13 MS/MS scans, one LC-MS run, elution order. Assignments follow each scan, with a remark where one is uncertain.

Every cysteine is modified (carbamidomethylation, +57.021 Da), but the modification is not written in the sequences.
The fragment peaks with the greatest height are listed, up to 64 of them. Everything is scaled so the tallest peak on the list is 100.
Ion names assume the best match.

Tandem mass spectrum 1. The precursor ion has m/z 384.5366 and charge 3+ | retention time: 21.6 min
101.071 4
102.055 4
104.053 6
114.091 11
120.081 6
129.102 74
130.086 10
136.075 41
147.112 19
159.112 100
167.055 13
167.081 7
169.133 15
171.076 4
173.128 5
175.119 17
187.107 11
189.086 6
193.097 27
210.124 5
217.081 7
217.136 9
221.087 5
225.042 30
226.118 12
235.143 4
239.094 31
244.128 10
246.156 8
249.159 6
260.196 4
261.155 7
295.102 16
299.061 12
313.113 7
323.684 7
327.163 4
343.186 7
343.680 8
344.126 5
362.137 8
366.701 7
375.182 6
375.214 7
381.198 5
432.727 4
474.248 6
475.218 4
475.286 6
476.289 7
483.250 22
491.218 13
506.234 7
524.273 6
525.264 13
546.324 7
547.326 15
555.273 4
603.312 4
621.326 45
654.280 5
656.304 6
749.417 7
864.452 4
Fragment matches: y1 +K 147.112; y2 +I 260.196; y4 +TM(+31.99) 524.273; y5 +P 621.326; y6 +K 749.417; y6++ 375.214; y7 +D 864.452; y7++ 432.727; y8++ +T 483.250; b2 +SV 187.107; y1-H2O 129.102; y1-NH3 130.086; y5-H2O 603.312; y6-NH3++ 366.701; y8-H2O++ 474.248; a2 159.112; internal-PTM(+31.99)-H2O 344.126; internal-PTM(+31.99) 362.137; internal-PTM(+31.99)I 475.218; immonium M 104.053
Match: SVTDKPTM(+31.99)IK [0.90]
Precursor mass error: -2.1 ppm
Share of listed intensity explained: 44%
Backbone bonds with an ion: 7 of 9
Observed mass: 1150.588 Da
Residues the ladder does not order: S1-V2, T7-M8

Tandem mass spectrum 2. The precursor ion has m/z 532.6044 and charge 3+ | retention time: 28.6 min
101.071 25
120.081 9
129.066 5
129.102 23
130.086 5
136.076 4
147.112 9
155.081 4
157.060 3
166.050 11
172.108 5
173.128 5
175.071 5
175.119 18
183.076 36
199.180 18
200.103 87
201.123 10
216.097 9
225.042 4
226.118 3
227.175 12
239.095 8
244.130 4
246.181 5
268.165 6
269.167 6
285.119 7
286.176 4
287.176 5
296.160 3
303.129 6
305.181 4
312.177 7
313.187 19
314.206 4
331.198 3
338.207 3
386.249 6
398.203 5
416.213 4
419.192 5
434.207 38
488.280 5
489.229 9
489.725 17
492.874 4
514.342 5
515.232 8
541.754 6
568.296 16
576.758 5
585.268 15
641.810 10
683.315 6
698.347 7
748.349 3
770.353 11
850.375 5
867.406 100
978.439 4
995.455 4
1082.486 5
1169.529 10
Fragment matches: y1 +R 175.119; y2 +H 312.177; y4 +QQ 568.296; y5 +D 683.315; y6 +S 770.353; y7 +P 867.406; y7++ 434.207; y8 +Q 995.455; y9 +S 1082.486; y9++ 541.754; y10 +S 1169.529; y10++ 585.268; y11++ +L 641.810; y12++ +L 698.347; b2 +AQ 200.103; b3 +L 313.187; y7-NH3 850.375; y8-NH3 978.439; y8-H2O++ 489.229; y8-NH3++ 489.725; y10-NH3++ 576.758; b2-NH3 183.076; b3-NH3 296.160; a2 172.108; internal-SS-H2O 157.060; internal-LS-CO 173.128; internal-SS 175.071; internal-LL-CO 199.180; internal-LS 201.123; internal-SQ 216.097; internal-QP 226.118; internal-LL 227.175; internal-SSQ-H2O 285.119; internal-SSQ 303.129; internal-LLS 314.206; internal-LSSQ 416.213; immonium Q 101.071
Match: AQLLSSQPSDQQHR with an M+1 precursor [0.99]
Share of listed intensity explained: 77%
Backbone bonds with an ion: 11 of 13
Observed mass: 1594.791 Da (M+1 peak)
Residues the ladder does not order: A1-Q2

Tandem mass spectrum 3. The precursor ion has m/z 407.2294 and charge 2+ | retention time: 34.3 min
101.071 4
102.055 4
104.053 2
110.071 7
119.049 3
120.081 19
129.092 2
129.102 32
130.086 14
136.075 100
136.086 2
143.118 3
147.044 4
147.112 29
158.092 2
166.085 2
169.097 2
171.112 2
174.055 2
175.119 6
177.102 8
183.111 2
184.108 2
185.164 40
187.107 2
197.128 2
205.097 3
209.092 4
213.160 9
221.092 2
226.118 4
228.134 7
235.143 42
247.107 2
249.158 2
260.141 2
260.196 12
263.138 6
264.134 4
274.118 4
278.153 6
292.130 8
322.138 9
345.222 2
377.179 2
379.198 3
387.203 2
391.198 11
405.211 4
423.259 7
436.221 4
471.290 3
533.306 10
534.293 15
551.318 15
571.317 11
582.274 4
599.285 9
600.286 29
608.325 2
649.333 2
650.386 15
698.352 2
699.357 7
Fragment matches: y1 +K 147.112; y2 +M 278.153; y3 +T 379.198; y4 +G 436.221; y5 +Y 599.285; y6 +V 698.352; b2 +LV 213.160; b5 +YGT 534.293; y1-H2O 129.102; y1-NH3 130.086; y2-H2O 260.141; a2 185.164; internal-YG 221.092; internal-VY-CO 235.143; internal-VY 263.138; internal-YGT 322.138; immonium M 104.053; immonium Y 136.075; y5 isotope 600.286; y6 isotope 699.357
Match: LVYGTMK with an M+2 precursor [0.90]
Share of listed intensity explained: 62%
Backbone bonds with an ion: 6 of 6
Observed mass: 812.444 Da (M+2 peak)
Residues the ladder does not order: none

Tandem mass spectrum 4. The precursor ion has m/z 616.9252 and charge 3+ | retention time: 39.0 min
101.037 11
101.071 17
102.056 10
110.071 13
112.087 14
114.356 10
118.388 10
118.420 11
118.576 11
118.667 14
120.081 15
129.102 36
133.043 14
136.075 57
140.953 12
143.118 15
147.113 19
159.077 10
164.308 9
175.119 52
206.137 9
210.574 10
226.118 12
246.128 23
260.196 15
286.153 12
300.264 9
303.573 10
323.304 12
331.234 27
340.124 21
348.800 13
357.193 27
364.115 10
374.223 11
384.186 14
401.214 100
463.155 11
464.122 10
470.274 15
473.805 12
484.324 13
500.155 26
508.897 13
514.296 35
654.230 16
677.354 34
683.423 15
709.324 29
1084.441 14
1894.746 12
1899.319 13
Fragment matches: y1 +R 175.119; y3 +PE 401.214; y4 +L 514.296; y5 +Y 677.354; b3 +SDH 340.124; b4 +C 500.155; b6 +PG 654.230; y2-H2O 286.153; y3-NH3 384.186; immonium Q 101.071; immonium E 102.056; immonium H 110.071; immonium R-NH3 112.087; immonium C(cam) 133.043; immonium Y 136.075
Match: SDHCPGCQNNYLPER with an M+2 precursor [0.95]
Share of listed intensity explained: 45%
Backbone bonds with an ion: 7 of 14
Observed mass: 1847.754 Da (M+2 peak)
Residues the ladder does not order: S1-H3, P5-G6, C7-N10, P13-E14

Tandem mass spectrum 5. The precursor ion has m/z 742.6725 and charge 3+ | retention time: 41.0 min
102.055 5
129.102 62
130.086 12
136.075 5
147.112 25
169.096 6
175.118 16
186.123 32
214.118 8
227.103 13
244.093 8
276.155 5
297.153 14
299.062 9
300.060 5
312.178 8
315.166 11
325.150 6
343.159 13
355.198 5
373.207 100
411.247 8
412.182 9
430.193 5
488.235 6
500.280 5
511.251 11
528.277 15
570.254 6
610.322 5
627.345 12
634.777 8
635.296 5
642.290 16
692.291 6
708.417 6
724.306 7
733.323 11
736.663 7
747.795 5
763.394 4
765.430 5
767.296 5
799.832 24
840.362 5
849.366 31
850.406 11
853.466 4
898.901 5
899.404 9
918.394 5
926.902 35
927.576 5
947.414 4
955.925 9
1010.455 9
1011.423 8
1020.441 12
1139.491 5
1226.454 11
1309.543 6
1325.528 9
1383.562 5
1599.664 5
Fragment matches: y1 +K 147.112; y2 +E 276.155; y3 +P 373.207; y4 +D 488.235; y5 +F 635.296; y6 +K 763.394; y8 +CS 1010.455; y9 +E 1139.491; y9++ 570.254; y10++ +E 634.777; y11 +D 1383.562; y11++ 692.291; y13++ +SQ 799.832; y14++ +V 849.366; y15++ +V 898.901; y16++ +N 955.925; y17++ +E 1020.441; b2 +GK 186.123; b3 +E 315.166; b5 +NV 528.277; b6 +V 627.345; b16++ 926.902; y1-H2O 129.102; y1-NH3 130.086; y3-H2O 355.198; y12-NH3++ 747.795; y14-H2O++ 840.362; y16-NH3++ 947.414; b2-NH3 169.096; b3-H2O 297.153; b4-NH3 412.182; b5-NH3 511.251; b6-NH3 610.322; b16-NH3++ 918.394; a5 500.280; prec-NH3+++ 736.663; internal-NV 214.118; internal-PE 227.103; internal-EN 244.093; internal-ENV-H2O 325.150; internal-ENV 343.159; internal-VSQD 430.193; immonium E 102.055; y15++ isotope 899.404
Match: GKENVVSQDEECSKFDPEK with an M+1 precursor [0.99]
Share of listed intensity explained: 79%
Backbone bonds with an ion: 15 of 18
Observed mass: 2224.996 Da (M+1 peak)
Residues the ladder does not order: G1-K2, S7-Q8, C12-S13

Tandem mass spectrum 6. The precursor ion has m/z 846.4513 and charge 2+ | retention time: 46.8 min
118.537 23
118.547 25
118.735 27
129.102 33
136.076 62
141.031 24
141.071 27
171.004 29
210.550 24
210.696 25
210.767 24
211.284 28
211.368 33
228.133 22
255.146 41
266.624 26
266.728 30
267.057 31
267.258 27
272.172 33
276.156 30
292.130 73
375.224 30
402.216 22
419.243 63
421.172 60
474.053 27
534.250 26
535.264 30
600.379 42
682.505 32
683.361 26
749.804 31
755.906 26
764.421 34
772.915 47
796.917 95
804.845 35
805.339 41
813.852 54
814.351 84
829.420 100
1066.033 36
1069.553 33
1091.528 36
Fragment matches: y2 +EK 276.156; y3 +V 375.224; b2 +YQ 292.130; b3 +E 421.172; y1-H2O 129.102; immonium Y 136.076
Match: YQELVDKDVPKVEK with an M+2 precursor [0.65]
Observed mass: 1690.888 Da (M+2 peak)

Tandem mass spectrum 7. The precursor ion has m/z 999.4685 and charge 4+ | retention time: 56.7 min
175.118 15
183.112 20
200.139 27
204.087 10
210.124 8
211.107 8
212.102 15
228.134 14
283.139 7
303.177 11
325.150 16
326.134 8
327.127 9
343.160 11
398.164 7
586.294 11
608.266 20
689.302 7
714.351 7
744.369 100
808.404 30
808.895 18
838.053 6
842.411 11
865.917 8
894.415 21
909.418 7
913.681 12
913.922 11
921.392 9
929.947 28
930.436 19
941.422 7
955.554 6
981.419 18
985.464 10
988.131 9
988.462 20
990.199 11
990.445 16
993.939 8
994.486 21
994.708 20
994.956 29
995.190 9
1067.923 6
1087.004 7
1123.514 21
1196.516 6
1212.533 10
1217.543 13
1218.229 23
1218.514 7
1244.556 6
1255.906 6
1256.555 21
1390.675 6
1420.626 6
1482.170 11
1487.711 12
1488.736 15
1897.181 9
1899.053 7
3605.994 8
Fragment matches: y1 +R 175.118; y2 +Q 303.177; y5 +GPE 586.294; y6 +Q 714.351; y7 +Q 842.411; y12 1390.675; y13 +P 1487.711; y13++ 744.369; y15++ +GA 808.404; y16++ +N(+0.98) 865.917; y17++ +G 894.415; y18++ +A 929.947; y20++ +WQ 1087.004; y24+++ 838.053; y28+++ 988.131; y32+++ 1123.514; y35+++ +PNA 1217.543; y36+++ +D 1255.906; b2 +QV 228.134; b3 +D 343.160; y19-NH3++ 985.464; b2-H2O 210.124; b2-NH3 211.107; b3-H2O 325.150; b3-NH3 326.134; b6-NH3 608.266; b19-H2O++ 994.956; b25-H2O++ 1244.556; a2 200.139; prec-NH3++++ 994.708; internal-PN 212.102; internal-PNA 283.139; internal-DPN 327.127; internal-DPNA 398.164; y28+++ isotope 988.462
Match: QVDPNAPGDHPPQQGPGQWQAGN(+0.98)GAPPNSHLQQGPEQR with an M+2 precursor [0.90]
Share of listed intensity explained: 62%
Backbone bonds with an ion: 17 of 37
Observed mass: 3993.845 Da (M+2 peak)
Residues the ladder does not order: Q1-V2, P4-A6, P7-H10, P11-Q14, G15-Q18, W19-Q20, G24-A25, P27-L31, G34-E36

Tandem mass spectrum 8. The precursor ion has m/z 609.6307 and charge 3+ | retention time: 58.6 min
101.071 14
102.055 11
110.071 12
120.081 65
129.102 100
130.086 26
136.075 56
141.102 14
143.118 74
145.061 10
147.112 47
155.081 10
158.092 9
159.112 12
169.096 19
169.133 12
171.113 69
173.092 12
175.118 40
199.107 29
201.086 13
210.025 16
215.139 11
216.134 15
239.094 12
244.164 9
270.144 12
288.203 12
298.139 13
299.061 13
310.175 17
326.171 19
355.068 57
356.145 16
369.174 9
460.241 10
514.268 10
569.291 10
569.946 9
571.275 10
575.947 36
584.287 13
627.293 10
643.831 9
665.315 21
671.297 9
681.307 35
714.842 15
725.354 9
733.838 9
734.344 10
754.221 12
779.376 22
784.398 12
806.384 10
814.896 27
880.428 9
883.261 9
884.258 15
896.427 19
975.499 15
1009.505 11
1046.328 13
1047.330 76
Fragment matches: y1 +K 147.112; y2 +Y 310.175; y5 +P(+15.99)EE 681.307; y7 +SK 896.427; y13++ 779.376; y14++ +A 814.896; y15+++ +P 575.947; b2 +TP 199.107; b3 +A 270.144; b7 671.297; y1-H2O 129.102; y1-NH3 130.086; y14-NH3++ 806.384; a2 171.113; internal-PAE 298.139; internal-PAEA 369.174; immonium E 102.055; immonium F 120.081; immonium Y 136.075
Match: TPAEANSFLSKP(+15.99)EEYK [0.70]
Observed mass: 1825.870 Da

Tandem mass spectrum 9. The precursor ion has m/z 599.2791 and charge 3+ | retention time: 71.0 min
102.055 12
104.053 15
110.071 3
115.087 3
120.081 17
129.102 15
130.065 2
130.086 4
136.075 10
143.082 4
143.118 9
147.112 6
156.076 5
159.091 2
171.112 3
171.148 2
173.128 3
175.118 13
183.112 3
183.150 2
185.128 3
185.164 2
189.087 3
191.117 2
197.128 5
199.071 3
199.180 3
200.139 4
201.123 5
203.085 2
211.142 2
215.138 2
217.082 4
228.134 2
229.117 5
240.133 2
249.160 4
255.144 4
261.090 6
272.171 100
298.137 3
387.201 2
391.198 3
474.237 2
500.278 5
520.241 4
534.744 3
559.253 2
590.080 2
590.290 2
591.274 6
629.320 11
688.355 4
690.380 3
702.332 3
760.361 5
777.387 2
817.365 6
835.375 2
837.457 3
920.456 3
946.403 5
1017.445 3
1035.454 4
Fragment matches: y1 +R 175.118; y2 +P 272.171; y3 +D 387.201; y4 +L 500.278; y5 +E 629.320; y6 +M 760.361; b2 +ES 217.082; b7 835.375; b9 +EA 1035.454; y2-NH3 255.144; b2-H2O 199.071; b3-H2O 298.137; b6-H2O 702.332; b7-H2O 817.365; b8-H2O 946.403; b9-H2O 1017.445; a1 102.055; a2 189.087; internal-VE-CO 201.123; internal-AM 203.085; internal-VE 229.117; internal-ME 261.090; internal-KFD 391.198; internal-EKFD 520.241; immonium M 104.053; immonium F 120.081
Match: ESVEKFDEAMELDPR with an M+1 precursor [0.99]
Share of listed intensity explained: 63%
Backbone bonds with an ion: 8 of 14
Observed mass: 1794.815 Da (M+1 peak)
Residues the ladder does not order: E1-S2, V3-D7, E8-A9

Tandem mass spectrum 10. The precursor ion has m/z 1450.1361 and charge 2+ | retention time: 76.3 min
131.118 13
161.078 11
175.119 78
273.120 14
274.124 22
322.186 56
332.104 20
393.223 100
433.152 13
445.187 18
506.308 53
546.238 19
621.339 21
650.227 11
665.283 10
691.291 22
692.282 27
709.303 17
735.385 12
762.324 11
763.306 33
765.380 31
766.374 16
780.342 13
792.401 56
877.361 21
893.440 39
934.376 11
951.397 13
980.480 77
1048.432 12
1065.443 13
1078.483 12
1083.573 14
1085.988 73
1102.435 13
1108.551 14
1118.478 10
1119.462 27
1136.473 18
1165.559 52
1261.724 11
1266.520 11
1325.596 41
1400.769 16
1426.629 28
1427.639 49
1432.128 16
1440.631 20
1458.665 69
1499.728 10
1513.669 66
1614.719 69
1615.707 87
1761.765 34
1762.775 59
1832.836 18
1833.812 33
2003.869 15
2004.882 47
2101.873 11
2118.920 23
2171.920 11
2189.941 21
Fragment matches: y1 +R 175.119; y2 +F 322.186; y3 +A 393.223; y4 +I 506.308; y5 +D 621.339; y6 +N 735.385; y7 +G 792.401; y8 +T 893.440; y9 +S 980.480; y10 +Q 1108.551; y11 +G 1165.559; y12 +C 1325.596; y13 +T 1426.629; y14 +S 1513.669; y15 +T 1614.719; y16 +F 1761.765; y17 +A 1832.836; y19 +GN 2003.869; b2 +LC 274.124; b4 +GN 445.187; b5 +T 546.238; b6 +Y 709.303; b7 +A 780.342; b9 +NG 951.397; b10 +N 1065.443; b11 +A 1136.473; y21-NH3 2171.920; y21-H2O++ 1085.988; b6-H2O 691.291; b6-NH3 692.282; b7-H2O 762.324; b7-NH3 763.306; b8-NH3 877.361; b9-NH3 934.376; b10-NH3 1048.432; b11-H2O 1118.478; b11-NH3 1119.462; b12-NH3 1266.520; prec-NH3++ 1440.631; internal-GNT 273.120; internal-CGN 332.104; internal-CGNT 433.152; y13 isotope 1427.639; y16 isotope 1762.775; y19 isotope 2004.882
Match: LCGNTYANGNAFTSTCGQSTGNDIAFR with an M+2 precursor [0.99]
Share of listed intensity explained: 77%
Backbone bonds with an ion: 24 of 26
Observed mass: 2898.258 Da (M+2 peak)
Residues the ladder does not order: L1-C2, G3-N4

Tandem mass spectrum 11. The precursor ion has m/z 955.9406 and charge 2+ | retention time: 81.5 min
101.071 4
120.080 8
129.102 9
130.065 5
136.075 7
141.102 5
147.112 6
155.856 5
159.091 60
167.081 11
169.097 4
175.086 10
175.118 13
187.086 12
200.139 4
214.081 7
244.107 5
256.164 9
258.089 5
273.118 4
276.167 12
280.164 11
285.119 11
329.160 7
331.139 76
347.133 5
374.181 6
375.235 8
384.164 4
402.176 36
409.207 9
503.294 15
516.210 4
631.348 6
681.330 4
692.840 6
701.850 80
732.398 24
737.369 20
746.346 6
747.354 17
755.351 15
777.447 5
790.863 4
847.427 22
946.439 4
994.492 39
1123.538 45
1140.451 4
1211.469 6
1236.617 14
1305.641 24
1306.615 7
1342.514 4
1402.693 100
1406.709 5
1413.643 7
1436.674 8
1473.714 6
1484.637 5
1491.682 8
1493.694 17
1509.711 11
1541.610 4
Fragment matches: y1 +R 175.118; y10 1211.469; y11 +M 1342.514; y13 +AQ 1541.610; b3 +AAL 256.164; immonium Q 101.071; immonium F 120.080
Match: AALLAQMANDEDEFESR with an M+1 precursor [0.60]; alternatively GGASGSSAIERDSM(+15.99)AEGRR with an M+1 precursor [0.10]
Another sequence also explains some of the peaks.
Observed mass: 1909.867 Da (M+1 peak)

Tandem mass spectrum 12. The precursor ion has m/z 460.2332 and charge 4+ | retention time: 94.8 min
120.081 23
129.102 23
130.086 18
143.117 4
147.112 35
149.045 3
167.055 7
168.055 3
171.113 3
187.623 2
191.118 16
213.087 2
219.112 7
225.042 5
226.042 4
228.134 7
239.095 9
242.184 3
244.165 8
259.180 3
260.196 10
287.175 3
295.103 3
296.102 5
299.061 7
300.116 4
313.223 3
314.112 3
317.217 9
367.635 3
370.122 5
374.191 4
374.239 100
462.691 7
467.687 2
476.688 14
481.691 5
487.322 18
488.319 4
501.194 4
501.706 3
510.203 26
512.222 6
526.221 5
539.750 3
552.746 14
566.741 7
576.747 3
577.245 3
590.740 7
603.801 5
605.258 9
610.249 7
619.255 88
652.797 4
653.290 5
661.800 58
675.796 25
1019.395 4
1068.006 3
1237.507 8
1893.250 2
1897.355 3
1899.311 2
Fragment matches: y1 +K 147.112; y2 +I 260.196; y3 +N 374.239; y3++ 187.623; y4 +L 487.322; y4++ 244.165; b6 605.258; b12++ 675.796; y1-H2O 129.102; y1-NH3 130.086; y2-H2O 242.184
Match: GMESLSKNSTWELNIK with an M+1 precursor [0.80]; alternatively GMESLSKN(+0.98)STWELNIK [0.05]
Deamidation and a 13C precursor both add about 1 Da.
Observed mass: 1836.904 Da (M+1 peak)

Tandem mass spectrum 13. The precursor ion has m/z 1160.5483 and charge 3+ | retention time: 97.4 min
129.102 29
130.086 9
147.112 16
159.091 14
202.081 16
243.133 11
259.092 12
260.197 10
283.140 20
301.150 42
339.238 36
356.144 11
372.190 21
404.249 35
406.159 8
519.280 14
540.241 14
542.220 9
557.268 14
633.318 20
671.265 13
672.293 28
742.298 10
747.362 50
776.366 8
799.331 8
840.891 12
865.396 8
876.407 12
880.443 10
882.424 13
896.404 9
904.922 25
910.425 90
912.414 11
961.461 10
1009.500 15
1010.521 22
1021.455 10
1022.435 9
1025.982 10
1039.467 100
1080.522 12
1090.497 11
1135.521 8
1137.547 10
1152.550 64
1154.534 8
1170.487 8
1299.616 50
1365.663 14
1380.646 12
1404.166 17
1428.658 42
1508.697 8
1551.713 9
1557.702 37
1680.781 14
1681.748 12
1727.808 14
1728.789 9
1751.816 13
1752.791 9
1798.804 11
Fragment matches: y1 +K 147.112; y2 +I 260.197; y4 +GS 404.249; y5 +D 519.280; y6 +N 633.318; y7 +N 747.362; y8 +Y 910.425; y9 +E 1039.467; y10 +L 1152.550; y11 +F 1299.616; y12 +E 1428.658; y13 +E 1557.702; y15 +GL 1727.808; y24++ 1404.166; b2 +NS 202.081; b3 +V 301.150; b4 +A 372.190; b6 +NA 557.268; b7 +D 672.293; b9 +PL 882.424; b10 +K 1010.521; b13 +PEE 1365.663; b14++ +W 776.366; b15 +E 1680.781; b15++ 840.891; b16 +A 1751.816; b16++ 876.407; b17++ +G 904.922; b18++ +L 961.461; b19++ +E 1025.982; b20++ +E 1090.497; y1-H2O 129.102; y1-NH3 130.086; y9-H2O 1021.455; y9-NH3 1022.435; y10-NH3 1135.521; b3-H2O 283.140; b6-NH3 540.241; b9-NH3 865.396; b17-NH3++ 896.404; prec-NH3+++ 1154.534; internal-LE 243.133; internal-EE 259.092; internal-PLK 339.238; internal-PEE 356.144; internal-EEF 406.159; internal-PEEW 542.220; internal-PEEWE 671.265; internal-PEEWEA 742.298; immonium W 159.091
Match: NSVANADPLKPEEWEAGLEEFLEYNNDGSIK with an M+1 precursor [0.99]
Share of listed intensity explained: 88%
Backbone bonds with an ion: 24 of 30
Observed mass: 3478.623 Da (M+1 peak)
Residues the ladder does not order: N1-S2, N5-A6, P8-L9, P11-E13, G28-S29

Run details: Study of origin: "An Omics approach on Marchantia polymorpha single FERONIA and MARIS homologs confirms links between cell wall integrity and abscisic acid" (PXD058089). Sample: Marchantia polymorpha. Recorded for this sample: run type: fraction series; material: thallus with rhizoids; pooled conditions: Tak-1, Tak-2, Mpfer-1, Mpmri-1; extract: strong cation exchange fractionation; fraction: SCX fraction 7. Proteins were proteolysed with trypsin. Setup: Q Exactive Plus, HCD.